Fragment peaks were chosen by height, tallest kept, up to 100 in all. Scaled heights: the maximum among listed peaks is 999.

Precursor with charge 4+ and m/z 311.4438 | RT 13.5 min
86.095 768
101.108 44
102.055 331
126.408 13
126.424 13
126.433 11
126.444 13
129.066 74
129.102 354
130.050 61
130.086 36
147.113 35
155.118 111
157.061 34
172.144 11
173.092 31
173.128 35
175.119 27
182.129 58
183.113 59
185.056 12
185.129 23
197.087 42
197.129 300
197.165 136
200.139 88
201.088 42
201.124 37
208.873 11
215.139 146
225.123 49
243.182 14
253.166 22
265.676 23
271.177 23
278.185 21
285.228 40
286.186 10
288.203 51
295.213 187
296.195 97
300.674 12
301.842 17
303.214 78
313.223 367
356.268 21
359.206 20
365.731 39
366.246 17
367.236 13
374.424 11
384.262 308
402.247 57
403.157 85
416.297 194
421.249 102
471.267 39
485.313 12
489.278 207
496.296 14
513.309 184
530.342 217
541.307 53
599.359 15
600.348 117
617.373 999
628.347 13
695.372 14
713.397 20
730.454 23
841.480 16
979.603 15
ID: KALAEISNLRK
Probability correct: 99%
Formula: C54H99N17O16; Calculated monoisotopic mass: 1241.7456 Da; Intensity explained: 75%; Cleavages seen: 9 of 10; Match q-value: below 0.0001; Stretches of unproven order: K1-A2
Peaks accounted for: 86.095 -> L/I immonium | 101.108 -> a1 | 102.055 -> E immonium | 129.102 -> y1-H2O | 130.086 -> y1-NH3 | 147.113 -> y1 | 172.144 -> a2 | 173.092 -> int. AE-CO | 173.128 -> int. IS-CO | 182.129 -> b2-H2O | 183.113 -> b2-NH3 | 185.129 -> int. AL | 200.139 -> b2 | 201.088 -> int. AE | 201.124 -> int. IS | 265.676 -> y4++ | 285.228 -> a3 | 286.186 -> y2-NH3 | 295.213 -> b3-H2O | 296.195 -> b3-NH3 | 300.674 -> y5-NH3++ | 303.214 -> y2 | 313.223 -> b3 | 356.268 -> a4 | 365.731 -> y6++ | 366.246 -> b4-H2O | 367.236 -> b4-NH3 | 384.262 -> b4 | 416.297 -> y3 | 421.249 -> y7-H2O++ | 471.267 -> int. SNLR | 513.309 -> b5 | 530.342 -> y4 | 599.359 -> y5-H2O | 600.348 -> y5-NH3 | 617.373 -> y5 | 730.454 -> y6 | 841.480 -> y7-H2O

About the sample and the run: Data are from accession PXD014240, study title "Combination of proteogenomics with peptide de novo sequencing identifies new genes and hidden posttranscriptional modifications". The biological source of the sample is Sordaria macrospora. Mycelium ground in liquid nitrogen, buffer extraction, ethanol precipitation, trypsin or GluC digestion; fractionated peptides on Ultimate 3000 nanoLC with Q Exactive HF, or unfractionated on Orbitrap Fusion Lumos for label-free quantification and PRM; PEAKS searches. Sample conditions: strain: R19027 (wild type); genotype: wild type; genome: PRJNA391581; material: mycelium; time: 7 days; medium: BMM liquid medium; method: trypsin digestion, pH 8. The proteins were cleaved with trypsin.